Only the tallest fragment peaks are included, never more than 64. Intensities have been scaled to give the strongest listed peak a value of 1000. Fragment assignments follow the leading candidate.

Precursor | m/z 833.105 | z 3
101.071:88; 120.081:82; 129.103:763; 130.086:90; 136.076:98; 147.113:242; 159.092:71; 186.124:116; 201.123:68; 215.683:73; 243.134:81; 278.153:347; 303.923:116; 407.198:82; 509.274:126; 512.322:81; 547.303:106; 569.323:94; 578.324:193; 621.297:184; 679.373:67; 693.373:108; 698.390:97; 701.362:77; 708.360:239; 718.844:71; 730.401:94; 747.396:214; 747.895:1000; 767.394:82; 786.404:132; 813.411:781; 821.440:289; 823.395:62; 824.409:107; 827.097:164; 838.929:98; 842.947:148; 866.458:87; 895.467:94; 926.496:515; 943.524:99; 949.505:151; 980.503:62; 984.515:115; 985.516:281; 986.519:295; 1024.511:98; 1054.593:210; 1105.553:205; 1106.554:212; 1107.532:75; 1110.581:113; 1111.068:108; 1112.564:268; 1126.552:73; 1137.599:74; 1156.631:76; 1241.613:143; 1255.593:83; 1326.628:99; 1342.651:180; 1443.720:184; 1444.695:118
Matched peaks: y1 at 147.113, y2 at 278.153, y3 at 407.198, y6 at 708.360, y7 at 821.440, y8 at 949.505, y9 at 1112.564, y10 at 1241.613, y11 at 1342.651, y12 at 1443.720, y13²⁺ at 786.404, y14²⁺ at 842.947, b4 at 512.322, b6 at 698.390, b7 at 813.411, b8 at 926.496, b9 at 1054.593, b10²⁺ at 578.324, b12²⁺ at 693.373, b14²⁺ at 838.929, b15²⁺ at 895.467, b19²⁺ at 1110.581, y1-H2O at 129.103, y1-NH3 at 130.086, y19-H2O²⁺ at 1105.553, b10-H2O²⁺ at 569.323, b17-H2O²⁺ at 980.503, parent-H2O³⁺ at 827.097, internal-LS at 201.123, internal-LE at 243.134, imm Q at 101.071, imm Y at 136.076
Call: RLLEGEDIKTTEYQLSTLEMK (very strong)
Calculated monoisotopic mass: 2496.2782 Da
Share of listed intensity explained: 59%
Backbone bonds with an ion: 14 of 20
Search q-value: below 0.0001
Protein's organism: Mus musculus
Precursor neutral mass: 2496.293 Da
Stretches of unproven order: R1-E4, G5-E6, S16-L18

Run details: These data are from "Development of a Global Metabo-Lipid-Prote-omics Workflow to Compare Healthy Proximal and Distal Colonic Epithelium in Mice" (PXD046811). Sample from Mus musculus. Conditions of this sample: genotype: wild type; health: healthy. Enzymatic digestion was performed using trypsin. Which instrument and fragmentation? Q Exactive HF-X and HCD.